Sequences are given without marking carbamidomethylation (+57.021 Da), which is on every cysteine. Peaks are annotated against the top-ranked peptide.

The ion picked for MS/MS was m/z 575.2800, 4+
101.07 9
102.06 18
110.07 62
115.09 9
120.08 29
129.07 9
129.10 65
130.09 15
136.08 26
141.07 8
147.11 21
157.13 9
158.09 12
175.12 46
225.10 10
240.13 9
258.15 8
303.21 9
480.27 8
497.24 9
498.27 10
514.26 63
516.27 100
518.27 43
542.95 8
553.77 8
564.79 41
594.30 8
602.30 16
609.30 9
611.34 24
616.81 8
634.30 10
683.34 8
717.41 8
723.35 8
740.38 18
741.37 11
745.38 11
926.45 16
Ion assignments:
  175.12 y1 +R
  303.21 y2 +K
  611.34 y5 +GNH
  740.38 y6 +E
  926.45 y8 +GE
  634.30 y11(2+) +PPM[Oxidation]
  514.26 b4
  516.27 b8(2+)
  564.79 b9(2+) +P
  158.09 y1-17
  723.35 y6-17
  602.30 y11-64(2+)
  497.24 b4-17
  518.27 internal-DFRV
  102.06 immonium E
  110.07 immonium H
  120.08 immonium F
Putative peptide: RLEDFRVDPPM[Oxidation]GEEGNHKR
Match confidence: probable, 90%
Modified residues: oxidation on M11
Molecular formula: C96H152N32O32S
Calculated mass: 2297.0971 Da
Share of listed intensity explained: 64%
Bonds covered: 8 of 18
From protein: La-related protein 1 (LARP1, Q6PKG0)
Location: 1020-1038
Precursor neutral mass: 2297.091 Da
Residues the ladder does not order: R1-D4, F5-D8, P10-M11, G12-E13, G15-H17

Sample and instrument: Sample: Homo sapiens. Sample details: strain: primary human umbilical vein endothelial cells (HUVEC); material: cells; extract: nuclear protein fraction; treatment: untreated control; method: Q Exactive, data-dependent label-free. Proteins were cut into peptides with trypsin. Ion dissociation was performed by HCD.